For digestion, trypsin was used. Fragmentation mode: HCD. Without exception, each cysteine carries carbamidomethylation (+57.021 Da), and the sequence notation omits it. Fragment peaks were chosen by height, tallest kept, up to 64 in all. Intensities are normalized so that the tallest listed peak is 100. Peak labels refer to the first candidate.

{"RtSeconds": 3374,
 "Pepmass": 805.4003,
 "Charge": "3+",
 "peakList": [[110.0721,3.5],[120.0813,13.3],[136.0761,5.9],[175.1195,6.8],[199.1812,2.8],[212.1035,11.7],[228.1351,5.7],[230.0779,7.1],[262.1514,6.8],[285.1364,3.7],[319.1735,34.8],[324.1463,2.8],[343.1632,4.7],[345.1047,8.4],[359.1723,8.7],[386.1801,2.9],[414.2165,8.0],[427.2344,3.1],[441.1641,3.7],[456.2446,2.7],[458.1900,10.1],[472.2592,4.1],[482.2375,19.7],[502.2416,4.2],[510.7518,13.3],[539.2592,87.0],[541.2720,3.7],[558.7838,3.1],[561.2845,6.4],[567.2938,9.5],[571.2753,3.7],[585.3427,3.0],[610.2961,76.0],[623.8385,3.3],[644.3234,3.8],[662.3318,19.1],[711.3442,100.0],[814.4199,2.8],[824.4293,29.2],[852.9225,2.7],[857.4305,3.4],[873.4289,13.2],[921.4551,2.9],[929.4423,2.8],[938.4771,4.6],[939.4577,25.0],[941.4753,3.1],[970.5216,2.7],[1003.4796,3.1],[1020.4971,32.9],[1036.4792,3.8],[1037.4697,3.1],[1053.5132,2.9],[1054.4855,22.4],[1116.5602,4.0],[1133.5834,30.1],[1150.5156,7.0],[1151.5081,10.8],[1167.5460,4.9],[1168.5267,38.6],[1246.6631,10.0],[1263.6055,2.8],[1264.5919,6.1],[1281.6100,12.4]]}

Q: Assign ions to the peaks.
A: 175.1195 (y1), 262.1514 (y2), 319.1735 (y3), 482.2375 (y4), 539.2592 (y5), 610.2961 (y6), 711.3442 (y7), 824.4293 (y8), 939.4577 (y9), 1054.4855 (y10), 1168.5267 (y11), 1281.6100 (y12), 414.2165 (b3), 561.2845 (b4), 662.3318 (b5), 873.4289 (b7), 1020.4971 (b8), 510.7518 (b8(2+)), 1133.5834 (b9), 567.2938 (b9(2+)), 1246.6631 (b10), 623.8385 (b10(2+)), 938.4771 (b16(2+)), 1036.4792 (y10-H2O), 1150.5156 (y11-H2O), 1151.5081 (y11-NH3), 1263.6055 (y12-H2O), 1264.5919 (y12-NH3), 644.3234 (b5-H2O), 1003.4796 (b8-NH3), 502.2416 (b8-NH3(2+)), 1116.5602 (b9-NH3), 558.7838 (b9-NH3(2+)), 212.1035 (int PN), 228.1351 (int LN), 230.0779 (int ND), 285.1364 (int HF), 343.1632 (int LND), 345.1047 (int NDN[+0.9840]), 359.1723 (int PNF), 456.2446 (int LLND), 458.1900 (int LNDN[+0.9840]), 472.2592 (int PNFL), 585.3427 (int PNFLL), 110.0721 (immonium H), 120.0813 (immonium F), 136.0761 (immonium Y)

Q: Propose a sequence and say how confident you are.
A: YIHFTPNFLLNDN[+0.9840]LTAGYGSR, probability 0.98

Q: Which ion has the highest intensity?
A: What appears at m/z 711.3442 is y7, namely the last 7 residues (TAGYGSR), charge 1+.

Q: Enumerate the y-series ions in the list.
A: y1, y2, y3, y4, y5, y6, y7, y8, y9, y10, y11 and y12.

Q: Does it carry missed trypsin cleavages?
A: Missed sites: 0.

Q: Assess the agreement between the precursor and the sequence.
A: m/z calculated: 805.3974. Resulting error: +3.6 ppm.